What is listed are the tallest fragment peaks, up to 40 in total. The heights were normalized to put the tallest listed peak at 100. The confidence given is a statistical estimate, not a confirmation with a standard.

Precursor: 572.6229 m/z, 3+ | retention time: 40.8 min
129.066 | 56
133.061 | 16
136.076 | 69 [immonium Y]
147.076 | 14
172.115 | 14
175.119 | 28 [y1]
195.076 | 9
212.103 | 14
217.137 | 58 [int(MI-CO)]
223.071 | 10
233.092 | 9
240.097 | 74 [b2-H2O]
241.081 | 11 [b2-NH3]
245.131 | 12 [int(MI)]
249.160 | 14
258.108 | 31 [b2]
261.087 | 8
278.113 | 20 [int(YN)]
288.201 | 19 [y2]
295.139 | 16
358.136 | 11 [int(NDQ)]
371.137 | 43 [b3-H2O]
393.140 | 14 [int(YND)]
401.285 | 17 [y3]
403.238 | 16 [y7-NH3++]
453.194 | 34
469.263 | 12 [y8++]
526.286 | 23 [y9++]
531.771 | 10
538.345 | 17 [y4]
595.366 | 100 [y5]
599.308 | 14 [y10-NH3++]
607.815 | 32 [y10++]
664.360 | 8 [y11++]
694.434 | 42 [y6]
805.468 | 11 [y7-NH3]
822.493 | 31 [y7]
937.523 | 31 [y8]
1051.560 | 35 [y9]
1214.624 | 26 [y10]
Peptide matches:
1. EQMIYNDQVGHLLR 99%
Modifications: none
Elemental formula: C74H118N22O23S
Calculated mass: 1714.8461 Da
Precursor error: +0.5 ppm
Bonds covered: 12 of 13
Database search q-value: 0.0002
Protein: Glutathione synthetase (XELAEV_18043940mg, A0A974BXN4)
Position in protein: 437-450
Organism: Xenopus laevis
Observed mass: 1714.847 Da
Order not shown by the fragments: E1-Q2

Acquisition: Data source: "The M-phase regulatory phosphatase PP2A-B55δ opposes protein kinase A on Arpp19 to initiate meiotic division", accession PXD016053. Species of origin: Xenopus laevis. Proteins trypsin-digested overnight, desalted on ZipTip C18; nanoLC (50 cm PepMap C18, 98 min gradient) on Q Exactive Plus, full scan 70,000 resolution, HCD Top20 data-dependent MS/MS. The enzyme used for digestion was trypsin. Spectrometer: Q Exactive Plus.